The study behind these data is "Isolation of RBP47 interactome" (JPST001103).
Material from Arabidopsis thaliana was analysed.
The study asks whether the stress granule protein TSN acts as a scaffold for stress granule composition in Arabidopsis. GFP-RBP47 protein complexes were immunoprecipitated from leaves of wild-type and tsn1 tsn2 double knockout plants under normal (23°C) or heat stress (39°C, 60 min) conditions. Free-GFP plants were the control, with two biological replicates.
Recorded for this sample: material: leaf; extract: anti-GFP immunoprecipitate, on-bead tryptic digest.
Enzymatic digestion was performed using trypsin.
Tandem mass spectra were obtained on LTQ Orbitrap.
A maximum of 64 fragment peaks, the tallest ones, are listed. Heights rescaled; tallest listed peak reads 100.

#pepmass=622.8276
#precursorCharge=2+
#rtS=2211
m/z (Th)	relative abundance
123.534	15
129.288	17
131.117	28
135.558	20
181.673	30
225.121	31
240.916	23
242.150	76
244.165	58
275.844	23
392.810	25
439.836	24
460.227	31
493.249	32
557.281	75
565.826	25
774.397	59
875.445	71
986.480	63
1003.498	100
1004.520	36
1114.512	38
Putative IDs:
#1 IQQTSDSIQPK - highly likely, 90%
Modifications: none
Monoisotopic mass: 1243.6408 Da
Matched intensity: 63%
Bond coverage: 4 of 10
Precursor neutral mass: 1243.641 Da
Peak labels: 225.121: b2-NH3; 242.150: b2; 244.165: y2; 493.249: y9-H2O^2; 557.281: y10-H2O^2; 774.397: y7; 875.445: y8; 986.480: y9-NH3; 1003.498: y9